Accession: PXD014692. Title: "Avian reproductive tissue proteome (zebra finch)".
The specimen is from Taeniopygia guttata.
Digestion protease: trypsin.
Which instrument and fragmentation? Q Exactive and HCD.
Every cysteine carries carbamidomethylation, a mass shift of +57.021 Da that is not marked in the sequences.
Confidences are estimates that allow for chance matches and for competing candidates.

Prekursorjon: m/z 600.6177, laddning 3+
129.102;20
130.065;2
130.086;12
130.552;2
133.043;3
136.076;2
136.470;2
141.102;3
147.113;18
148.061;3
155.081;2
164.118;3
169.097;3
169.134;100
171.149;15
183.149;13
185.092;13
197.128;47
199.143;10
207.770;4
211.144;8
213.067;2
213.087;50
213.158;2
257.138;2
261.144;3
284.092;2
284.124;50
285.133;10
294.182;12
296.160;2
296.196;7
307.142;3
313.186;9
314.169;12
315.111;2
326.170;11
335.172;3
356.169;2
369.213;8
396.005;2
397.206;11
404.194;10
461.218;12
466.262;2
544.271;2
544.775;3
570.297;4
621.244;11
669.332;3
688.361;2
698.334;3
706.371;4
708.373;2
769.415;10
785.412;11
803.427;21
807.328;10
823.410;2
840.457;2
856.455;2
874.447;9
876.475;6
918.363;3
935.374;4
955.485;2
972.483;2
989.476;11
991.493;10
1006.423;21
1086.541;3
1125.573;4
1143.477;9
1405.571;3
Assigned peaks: 147.113 [y1 +K], 307.142 [y2 +C], 404.194 [y3 +P], 461.218 [y4 +G], 621.244 [y5 +C], 807.328 [y6 +W], 935.374 [y7 +Q], 1006.423 [y8 +A], 1143.477 [y9 +H], 1405.571 [y11 +DF], 197.128 [b2 +PV], 296.196 [b3 +V], 129.102 [y1-H2O], 130.086 [y1-NH3], 918.363 [y7-NH3], 169.134 [a2], 314.169 [internal-VVD], 315.111 [internal-CGP], 356.169 [internal-FHA], 133.043 [immonium C(cam)]
Peptide call: PVVVDFHAQWCGPCK
Probability: 99%
Modified residues: only the fixed ones | Formula: C81H118N22O21S2 | Calculated monoisotopic mass: 1798.8283 Da | Precursor mass error: +1.6 ppm | Residues the ladder does not order: P1-V2, D5-F6